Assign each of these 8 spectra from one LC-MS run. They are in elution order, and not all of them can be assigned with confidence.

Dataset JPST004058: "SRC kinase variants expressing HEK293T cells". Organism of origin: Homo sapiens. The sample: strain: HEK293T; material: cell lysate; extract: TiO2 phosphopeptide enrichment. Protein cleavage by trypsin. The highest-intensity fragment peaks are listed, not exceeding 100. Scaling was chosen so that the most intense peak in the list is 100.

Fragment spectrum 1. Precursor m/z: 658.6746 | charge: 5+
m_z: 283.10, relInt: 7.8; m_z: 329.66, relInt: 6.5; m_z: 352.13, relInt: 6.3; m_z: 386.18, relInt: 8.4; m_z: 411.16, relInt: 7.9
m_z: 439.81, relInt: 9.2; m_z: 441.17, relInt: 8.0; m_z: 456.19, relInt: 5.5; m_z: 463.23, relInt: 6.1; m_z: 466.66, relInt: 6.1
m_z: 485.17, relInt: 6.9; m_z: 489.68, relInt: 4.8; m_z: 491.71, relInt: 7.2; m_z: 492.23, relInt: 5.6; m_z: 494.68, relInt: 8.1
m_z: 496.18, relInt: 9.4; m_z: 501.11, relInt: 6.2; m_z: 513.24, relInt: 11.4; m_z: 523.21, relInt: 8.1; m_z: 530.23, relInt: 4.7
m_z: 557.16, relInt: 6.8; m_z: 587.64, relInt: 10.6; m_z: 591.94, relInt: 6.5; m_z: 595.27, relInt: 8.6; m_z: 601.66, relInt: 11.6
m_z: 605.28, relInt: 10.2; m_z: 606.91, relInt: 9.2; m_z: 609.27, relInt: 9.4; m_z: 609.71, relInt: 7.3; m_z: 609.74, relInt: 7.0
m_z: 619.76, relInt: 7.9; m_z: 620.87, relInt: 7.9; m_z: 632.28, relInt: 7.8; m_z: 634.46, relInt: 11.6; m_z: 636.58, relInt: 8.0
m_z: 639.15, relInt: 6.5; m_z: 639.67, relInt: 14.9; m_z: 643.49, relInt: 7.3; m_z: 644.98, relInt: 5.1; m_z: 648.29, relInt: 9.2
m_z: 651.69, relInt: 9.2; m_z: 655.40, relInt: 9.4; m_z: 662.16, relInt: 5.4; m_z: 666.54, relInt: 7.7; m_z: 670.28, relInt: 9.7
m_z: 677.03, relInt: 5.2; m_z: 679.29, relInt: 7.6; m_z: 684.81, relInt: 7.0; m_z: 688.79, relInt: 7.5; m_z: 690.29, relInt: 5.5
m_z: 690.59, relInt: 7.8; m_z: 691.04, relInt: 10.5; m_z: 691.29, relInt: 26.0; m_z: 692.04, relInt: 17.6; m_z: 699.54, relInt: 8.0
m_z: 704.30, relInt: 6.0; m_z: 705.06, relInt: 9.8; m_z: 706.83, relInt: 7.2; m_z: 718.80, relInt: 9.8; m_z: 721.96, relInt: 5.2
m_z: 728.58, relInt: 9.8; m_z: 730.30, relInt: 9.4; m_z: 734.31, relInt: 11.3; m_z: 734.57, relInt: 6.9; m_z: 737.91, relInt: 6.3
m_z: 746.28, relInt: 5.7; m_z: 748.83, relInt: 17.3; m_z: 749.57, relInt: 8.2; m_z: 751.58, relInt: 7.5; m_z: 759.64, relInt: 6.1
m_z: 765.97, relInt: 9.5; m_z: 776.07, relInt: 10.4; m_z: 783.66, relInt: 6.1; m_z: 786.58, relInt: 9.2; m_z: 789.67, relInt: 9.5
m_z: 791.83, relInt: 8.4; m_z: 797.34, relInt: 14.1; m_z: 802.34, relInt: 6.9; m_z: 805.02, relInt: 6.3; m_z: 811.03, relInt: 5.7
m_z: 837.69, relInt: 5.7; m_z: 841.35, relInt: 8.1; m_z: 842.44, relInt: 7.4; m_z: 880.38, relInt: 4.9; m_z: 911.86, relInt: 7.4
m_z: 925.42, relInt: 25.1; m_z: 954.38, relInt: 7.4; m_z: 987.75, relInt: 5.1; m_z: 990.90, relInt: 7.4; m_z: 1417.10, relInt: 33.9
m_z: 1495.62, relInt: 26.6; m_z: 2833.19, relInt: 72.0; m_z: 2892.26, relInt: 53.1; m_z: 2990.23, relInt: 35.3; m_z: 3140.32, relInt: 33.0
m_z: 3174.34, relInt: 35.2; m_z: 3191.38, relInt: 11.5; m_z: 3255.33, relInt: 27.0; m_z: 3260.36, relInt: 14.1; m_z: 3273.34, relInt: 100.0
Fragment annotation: none
Top candidate: unassigned

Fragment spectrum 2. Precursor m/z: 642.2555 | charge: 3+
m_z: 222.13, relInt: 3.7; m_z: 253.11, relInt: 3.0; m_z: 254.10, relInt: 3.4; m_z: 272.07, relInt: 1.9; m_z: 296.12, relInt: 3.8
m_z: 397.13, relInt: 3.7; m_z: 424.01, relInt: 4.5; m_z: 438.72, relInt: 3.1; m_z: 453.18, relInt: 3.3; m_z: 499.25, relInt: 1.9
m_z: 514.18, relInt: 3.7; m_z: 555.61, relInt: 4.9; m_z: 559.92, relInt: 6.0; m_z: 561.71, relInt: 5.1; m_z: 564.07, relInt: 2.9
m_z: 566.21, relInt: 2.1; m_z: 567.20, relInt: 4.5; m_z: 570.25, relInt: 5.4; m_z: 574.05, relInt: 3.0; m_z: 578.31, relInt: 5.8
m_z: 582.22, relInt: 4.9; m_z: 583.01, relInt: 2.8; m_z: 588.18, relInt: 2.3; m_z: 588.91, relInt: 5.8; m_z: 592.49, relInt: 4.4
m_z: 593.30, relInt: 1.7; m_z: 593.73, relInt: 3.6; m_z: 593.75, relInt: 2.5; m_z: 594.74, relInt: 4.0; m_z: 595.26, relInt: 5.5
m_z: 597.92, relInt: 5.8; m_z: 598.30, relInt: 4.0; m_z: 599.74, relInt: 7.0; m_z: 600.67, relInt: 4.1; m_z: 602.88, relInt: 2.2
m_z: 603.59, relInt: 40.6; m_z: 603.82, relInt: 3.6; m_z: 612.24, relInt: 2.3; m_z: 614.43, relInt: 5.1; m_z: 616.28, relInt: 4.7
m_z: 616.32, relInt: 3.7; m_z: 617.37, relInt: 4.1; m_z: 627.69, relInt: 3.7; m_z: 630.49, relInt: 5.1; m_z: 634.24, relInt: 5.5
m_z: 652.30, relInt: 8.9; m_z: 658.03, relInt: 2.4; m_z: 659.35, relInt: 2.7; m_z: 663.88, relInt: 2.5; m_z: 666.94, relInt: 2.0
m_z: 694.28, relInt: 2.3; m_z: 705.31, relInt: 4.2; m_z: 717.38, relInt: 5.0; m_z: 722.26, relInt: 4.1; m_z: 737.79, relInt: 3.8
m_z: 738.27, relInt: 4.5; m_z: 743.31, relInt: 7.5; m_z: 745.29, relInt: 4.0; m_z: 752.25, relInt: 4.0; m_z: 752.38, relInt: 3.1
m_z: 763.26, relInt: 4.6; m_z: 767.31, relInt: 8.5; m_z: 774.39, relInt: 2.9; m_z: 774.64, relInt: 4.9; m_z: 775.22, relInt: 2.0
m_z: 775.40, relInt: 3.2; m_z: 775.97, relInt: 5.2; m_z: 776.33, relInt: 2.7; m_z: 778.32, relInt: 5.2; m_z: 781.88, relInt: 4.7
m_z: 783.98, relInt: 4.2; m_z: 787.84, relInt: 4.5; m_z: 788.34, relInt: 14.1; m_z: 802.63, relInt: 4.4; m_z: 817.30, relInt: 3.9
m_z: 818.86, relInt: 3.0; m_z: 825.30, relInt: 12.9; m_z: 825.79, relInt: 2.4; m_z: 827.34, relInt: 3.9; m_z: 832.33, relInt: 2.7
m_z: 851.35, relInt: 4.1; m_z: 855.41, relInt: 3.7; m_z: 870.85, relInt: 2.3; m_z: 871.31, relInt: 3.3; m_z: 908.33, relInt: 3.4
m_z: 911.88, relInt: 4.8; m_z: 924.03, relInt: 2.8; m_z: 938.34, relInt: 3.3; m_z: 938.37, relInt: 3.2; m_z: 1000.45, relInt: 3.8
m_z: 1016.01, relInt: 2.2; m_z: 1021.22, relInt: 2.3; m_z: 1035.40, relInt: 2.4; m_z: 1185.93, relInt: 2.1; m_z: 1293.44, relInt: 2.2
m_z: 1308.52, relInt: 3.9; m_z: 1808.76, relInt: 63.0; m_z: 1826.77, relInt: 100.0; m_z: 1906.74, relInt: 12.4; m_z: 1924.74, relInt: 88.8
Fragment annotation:
y5 616.32
y6 +T 717.38
y7 +G 774.39
b4 453.18
b5 +E 582.22
b15++ 825.30
y9-H2O 1000.45
y15-H3PO4++ 787.84
b7-H2O 722.26
b9-H3PO4 938.34
p 1924.74
Top candidate: DHAEEGTS(+79.97)EDGTKPDEK
Confidence in the match: 0.60
Next best: DHAEEGT(+79.97)SEDGTKPDEK (prob. 0.25)
These differ only in where the modification sits.

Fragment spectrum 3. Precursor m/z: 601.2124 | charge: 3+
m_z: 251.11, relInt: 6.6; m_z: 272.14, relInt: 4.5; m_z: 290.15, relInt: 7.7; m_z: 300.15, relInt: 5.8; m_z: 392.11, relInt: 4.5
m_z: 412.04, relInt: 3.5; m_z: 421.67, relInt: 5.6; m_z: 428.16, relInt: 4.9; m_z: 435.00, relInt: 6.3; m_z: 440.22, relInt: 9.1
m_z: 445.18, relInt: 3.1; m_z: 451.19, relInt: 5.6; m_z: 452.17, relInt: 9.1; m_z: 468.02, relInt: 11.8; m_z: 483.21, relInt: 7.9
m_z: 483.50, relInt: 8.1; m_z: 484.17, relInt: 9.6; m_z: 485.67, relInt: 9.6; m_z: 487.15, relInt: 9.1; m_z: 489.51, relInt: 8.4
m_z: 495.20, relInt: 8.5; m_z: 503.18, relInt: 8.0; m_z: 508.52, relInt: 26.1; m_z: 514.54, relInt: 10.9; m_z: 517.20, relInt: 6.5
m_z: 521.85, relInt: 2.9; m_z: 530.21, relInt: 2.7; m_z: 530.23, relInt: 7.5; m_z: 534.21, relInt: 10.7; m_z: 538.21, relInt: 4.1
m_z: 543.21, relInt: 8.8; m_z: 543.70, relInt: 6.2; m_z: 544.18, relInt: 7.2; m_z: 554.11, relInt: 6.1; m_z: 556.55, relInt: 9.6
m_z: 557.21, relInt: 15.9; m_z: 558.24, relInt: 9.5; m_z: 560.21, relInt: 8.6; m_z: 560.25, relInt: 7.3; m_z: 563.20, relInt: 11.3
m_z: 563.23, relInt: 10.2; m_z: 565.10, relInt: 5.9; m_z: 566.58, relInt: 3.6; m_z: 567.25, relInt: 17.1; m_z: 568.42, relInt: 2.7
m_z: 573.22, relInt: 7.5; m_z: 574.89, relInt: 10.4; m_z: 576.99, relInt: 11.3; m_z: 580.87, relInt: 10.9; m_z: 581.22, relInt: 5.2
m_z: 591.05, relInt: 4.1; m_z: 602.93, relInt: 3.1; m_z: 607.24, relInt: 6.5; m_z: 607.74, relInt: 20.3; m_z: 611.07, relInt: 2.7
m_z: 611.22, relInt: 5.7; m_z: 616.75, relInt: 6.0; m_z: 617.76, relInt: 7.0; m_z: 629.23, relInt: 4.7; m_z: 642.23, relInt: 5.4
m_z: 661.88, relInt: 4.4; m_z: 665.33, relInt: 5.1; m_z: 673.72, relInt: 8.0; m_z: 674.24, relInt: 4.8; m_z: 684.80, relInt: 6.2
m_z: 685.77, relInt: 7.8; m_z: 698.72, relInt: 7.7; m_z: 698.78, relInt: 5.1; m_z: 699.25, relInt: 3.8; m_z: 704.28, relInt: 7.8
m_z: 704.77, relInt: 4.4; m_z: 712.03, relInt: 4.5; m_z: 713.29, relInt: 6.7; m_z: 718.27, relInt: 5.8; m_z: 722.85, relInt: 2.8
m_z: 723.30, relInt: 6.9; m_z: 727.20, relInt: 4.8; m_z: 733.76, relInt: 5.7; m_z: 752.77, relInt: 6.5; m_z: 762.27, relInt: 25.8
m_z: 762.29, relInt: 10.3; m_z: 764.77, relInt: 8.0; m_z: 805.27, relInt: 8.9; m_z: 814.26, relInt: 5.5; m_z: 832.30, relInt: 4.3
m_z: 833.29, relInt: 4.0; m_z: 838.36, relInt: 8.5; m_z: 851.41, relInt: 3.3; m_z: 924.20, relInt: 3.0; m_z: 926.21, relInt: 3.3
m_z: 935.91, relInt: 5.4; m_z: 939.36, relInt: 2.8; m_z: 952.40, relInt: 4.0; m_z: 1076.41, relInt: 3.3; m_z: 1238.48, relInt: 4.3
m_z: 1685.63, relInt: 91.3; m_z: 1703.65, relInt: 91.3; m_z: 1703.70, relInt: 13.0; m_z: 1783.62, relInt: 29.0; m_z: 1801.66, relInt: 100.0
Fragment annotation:
y6 832.30
y8++ +SR 538.21
y11++ +HSS(+79.97) 733.76
y11+++ 489.51
y12++ +G 762.27
b5 560.21
b6 +S(+79.97) 727.20
b7 +S 814.26
b8++ +R 485.67
y5-H2O 699.25
y12-H3PO4++ 713.29
b6-H3PO4 629.23
a2 251.11
Top candidate: DYGHSS(+79.97)SRDDY(+79.97)PSR
Confidence in the match: 0.70
Next best: DYGHS(+79.97)SSRDDY(+79.97)PSR (prob. 0.10)
These differ only in where the modification sits.

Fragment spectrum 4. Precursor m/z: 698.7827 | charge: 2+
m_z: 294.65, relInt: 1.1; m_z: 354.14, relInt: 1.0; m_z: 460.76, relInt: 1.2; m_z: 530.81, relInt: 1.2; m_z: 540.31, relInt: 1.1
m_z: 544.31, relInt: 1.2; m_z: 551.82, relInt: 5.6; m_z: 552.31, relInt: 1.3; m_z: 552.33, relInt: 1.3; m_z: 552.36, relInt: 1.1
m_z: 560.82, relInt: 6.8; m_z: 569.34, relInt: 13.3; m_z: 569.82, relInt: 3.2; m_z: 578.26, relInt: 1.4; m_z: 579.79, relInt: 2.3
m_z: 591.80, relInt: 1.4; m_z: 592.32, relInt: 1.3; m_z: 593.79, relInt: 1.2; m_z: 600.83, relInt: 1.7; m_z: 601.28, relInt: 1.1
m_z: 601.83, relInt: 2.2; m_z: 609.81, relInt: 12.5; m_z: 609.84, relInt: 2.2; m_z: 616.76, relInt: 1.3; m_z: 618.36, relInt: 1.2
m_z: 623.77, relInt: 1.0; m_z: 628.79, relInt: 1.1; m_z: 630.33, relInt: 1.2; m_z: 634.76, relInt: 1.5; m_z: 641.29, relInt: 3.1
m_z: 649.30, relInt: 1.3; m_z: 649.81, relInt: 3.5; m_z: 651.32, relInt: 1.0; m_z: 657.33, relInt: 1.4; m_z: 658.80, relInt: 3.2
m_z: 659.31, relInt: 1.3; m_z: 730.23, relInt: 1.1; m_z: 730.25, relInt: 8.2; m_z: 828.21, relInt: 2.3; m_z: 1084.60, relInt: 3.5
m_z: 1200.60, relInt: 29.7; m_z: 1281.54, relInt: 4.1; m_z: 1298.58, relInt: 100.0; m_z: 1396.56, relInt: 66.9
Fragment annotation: none
Top candidate: not identified

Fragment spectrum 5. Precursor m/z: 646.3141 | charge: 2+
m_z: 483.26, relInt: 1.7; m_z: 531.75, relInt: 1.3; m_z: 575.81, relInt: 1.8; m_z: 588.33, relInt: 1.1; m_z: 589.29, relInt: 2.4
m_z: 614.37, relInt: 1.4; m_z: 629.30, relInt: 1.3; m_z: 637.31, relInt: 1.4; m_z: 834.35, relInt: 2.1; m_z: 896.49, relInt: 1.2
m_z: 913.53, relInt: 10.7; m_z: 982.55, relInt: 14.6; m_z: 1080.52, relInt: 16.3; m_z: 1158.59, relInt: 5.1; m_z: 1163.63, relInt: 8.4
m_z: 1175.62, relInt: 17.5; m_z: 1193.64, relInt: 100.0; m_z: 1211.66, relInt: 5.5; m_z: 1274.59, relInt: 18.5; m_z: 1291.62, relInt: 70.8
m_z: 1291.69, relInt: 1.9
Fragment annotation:
y5 614.37
y8 +PTT 913.53
y9 +S(+79.97) 1080.52
y10++ +P 589.29
b7 834.35
y8-NH3 896.49
y9-H3PO4 982.55
y9-H2O++ 531.75
p-H2O++ 637.31
p 1291.62
Top candidate: NPS(+79.97)PTTRPVSR
Confidence in the match: 0.99

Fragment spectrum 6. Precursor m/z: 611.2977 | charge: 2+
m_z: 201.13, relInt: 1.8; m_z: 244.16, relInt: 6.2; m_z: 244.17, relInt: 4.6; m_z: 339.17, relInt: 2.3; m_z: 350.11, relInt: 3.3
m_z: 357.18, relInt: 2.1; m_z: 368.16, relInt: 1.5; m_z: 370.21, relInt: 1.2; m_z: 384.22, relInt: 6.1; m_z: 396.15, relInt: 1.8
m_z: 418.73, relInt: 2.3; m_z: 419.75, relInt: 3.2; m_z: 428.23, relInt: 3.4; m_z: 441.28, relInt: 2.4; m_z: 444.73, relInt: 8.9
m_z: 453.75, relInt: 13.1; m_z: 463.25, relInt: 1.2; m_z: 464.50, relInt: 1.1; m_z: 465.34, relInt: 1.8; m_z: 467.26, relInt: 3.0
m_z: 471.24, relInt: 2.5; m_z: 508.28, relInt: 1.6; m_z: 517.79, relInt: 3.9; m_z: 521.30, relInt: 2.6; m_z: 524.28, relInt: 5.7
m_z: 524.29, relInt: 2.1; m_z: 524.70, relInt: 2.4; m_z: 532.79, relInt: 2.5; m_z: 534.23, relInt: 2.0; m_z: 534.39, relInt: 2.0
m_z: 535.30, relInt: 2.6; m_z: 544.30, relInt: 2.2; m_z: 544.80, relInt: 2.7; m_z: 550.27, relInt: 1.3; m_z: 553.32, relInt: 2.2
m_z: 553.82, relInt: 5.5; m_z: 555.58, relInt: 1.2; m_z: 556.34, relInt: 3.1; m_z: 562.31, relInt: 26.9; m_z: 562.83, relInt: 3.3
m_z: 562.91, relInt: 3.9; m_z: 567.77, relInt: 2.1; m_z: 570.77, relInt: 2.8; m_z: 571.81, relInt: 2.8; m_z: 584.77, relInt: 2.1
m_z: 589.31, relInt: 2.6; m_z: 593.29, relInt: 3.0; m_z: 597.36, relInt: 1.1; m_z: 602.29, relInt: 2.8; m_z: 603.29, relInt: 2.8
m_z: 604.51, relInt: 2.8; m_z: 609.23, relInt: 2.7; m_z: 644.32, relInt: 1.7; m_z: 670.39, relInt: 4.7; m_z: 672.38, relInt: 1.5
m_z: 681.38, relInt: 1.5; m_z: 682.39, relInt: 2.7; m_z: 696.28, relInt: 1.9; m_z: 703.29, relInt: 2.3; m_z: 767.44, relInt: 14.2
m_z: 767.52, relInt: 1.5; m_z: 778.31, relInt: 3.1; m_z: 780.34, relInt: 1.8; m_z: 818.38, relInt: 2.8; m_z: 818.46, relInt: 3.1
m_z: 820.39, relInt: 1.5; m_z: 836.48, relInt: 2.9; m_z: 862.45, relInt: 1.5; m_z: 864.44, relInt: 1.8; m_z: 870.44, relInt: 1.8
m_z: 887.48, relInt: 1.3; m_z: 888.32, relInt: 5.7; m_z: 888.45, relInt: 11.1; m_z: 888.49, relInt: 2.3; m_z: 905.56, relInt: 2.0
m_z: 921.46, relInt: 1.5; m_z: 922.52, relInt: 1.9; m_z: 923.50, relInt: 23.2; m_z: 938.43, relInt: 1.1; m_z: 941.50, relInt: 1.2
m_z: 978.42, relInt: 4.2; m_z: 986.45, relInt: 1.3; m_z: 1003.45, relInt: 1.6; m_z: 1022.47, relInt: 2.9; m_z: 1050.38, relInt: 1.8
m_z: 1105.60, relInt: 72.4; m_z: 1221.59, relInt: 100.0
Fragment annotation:
y2 +PK 244.16
y5 +PSK 556.34
y7 +GG 670.39
y8 +P 767.44
y8++ 384.22
y11++ +LSS(+79.97) 567.77
b6 609.23
b10 978.42
y4-H2O 441.28
y9-H3PO4++ 418.73
y10-H3PO4 923.50
y10-H2O 1003.45
p-H3PO4++ 562.31
p-H2O++ 602.29
p 1221.59
int PGGPSK 524.28
Top candidate: SLSS(+79.97)PGGPSKPK
Confidence in the match: 0.75
Next best: S(+79.97)LSSPGGPSKPK (prob. 0.15); SLS(+79.97)SPGGPSKPK (prob. 0.05)
These differ only in where the modification sits.

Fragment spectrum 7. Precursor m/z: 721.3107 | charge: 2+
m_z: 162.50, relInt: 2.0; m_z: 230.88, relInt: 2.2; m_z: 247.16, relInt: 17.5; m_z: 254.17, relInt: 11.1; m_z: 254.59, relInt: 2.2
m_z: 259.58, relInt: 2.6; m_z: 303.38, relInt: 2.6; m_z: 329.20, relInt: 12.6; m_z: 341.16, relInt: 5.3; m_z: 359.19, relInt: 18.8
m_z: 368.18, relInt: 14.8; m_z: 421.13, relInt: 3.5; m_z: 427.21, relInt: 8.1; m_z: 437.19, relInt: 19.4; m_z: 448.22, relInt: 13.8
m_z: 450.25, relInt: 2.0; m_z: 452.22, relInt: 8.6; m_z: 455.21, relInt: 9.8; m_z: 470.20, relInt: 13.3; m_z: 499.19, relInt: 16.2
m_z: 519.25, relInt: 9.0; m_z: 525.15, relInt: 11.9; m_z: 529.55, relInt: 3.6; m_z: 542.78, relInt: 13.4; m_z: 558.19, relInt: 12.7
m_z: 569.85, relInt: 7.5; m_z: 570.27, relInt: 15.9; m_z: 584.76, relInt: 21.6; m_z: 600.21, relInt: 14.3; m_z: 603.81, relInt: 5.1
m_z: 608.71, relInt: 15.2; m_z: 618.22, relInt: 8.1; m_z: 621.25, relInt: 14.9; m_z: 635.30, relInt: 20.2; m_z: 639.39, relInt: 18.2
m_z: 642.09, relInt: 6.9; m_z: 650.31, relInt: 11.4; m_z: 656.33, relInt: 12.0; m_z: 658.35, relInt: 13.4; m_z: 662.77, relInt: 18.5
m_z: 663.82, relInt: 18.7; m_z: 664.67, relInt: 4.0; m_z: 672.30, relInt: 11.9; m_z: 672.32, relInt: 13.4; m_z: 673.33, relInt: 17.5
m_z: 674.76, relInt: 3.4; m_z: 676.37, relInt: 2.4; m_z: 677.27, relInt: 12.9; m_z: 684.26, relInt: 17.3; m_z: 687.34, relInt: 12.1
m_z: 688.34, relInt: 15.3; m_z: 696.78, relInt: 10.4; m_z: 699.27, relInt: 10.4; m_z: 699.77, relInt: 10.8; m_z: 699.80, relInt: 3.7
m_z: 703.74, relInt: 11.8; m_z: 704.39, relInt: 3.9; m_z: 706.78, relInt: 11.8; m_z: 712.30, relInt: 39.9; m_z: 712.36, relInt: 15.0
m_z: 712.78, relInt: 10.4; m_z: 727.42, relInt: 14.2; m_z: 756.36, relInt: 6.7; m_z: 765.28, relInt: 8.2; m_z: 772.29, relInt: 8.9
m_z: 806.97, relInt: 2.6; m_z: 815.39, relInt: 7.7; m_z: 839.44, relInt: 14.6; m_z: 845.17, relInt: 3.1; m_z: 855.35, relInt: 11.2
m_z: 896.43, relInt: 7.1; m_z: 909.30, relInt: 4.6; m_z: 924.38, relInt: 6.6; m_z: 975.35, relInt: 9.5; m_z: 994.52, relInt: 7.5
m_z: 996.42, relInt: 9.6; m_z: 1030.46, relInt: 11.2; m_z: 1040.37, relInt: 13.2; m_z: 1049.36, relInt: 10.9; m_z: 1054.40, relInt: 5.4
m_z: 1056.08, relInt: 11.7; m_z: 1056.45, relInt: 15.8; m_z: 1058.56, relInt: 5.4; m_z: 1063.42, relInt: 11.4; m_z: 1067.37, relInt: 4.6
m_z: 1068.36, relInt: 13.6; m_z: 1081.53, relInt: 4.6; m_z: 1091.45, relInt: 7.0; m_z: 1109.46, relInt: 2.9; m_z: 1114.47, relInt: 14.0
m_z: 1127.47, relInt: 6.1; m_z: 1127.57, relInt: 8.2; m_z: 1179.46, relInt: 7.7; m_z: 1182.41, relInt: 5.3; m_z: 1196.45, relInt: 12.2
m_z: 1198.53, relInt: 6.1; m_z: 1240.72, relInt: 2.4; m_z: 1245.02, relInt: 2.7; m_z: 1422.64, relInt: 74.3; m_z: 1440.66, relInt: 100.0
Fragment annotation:
y4 448.22
y5 +A 519.25
y7 +PA 687.34
y10 +TTS(+79.97) 1056.45
y11 +A 1127.47
y12 +A 1198.53
b12 1196.45
y8-H3PO4 756.36
y11-H2O 1109.46
b6-H2O 570.27
b10-H3PO4 896.43
b11-H2O 1063.42
p-H3PO4++ 672.32
p-H2O++ 712.30
Top candidate: WGAATTS(+79.97)PAASDAR
Confidence in the match: 0.75
Next best: WGAATT(+79.97)SPAASDAR (prob. 0.05); WGAAT(+79.97)TSPAASDAR (prob. 0.05)
These differ only in where the modification sits.

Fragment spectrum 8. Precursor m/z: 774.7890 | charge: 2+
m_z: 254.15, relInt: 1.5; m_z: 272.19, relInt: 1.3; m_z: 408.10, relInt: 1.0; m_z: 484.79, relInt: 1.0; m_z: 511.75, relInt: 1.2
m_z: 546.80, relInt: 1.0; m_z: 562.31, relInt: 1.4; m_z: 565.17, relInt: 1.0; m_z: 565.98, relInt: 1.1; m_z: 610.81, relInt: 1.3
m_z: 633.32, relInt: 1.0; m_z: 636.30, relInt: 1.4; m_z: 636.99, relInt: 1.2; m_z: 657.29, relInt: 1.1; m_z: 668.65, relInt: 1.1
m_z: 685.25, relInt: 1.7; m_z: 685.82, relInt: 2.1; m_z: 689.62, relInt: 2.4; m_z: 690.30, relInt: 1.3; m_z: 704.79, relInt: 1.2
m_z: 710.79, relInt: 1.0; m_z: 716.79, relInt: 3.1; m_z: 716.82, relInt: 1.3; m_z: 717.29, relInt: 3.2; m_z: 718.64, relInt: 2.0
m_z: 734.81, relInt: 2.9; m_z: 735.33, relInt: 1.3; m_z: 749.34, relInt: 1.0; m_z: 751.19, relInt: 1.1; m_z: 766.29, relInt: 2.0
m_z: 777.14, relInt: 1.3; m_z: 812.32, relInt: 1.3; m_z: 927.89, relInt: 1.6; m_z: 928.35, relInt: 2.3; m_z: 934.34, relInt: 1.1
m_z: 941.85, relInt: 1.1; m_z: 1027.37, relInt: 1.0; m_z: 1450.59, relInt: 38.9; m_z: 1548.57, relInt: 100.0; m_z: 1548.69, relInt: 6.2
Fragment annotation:
y6 934.34
y5-H2O 749.34
p-NH3++ 766.29
p 1548.57
Top candidate: RGS(+79.97)FSS(+79.97)ENYWR
Confidence in the match: 0.20
Next best: RGSFS(+79.97)S(+79.97)ENYWR (prob. 0.15); RGSFS(+79.97)SENY(+79.97)WR (prob. 0.15); RGS(+79.97)FSSENY(+79.97)WR (prob. 0.05)
These differ only in where the modification sits.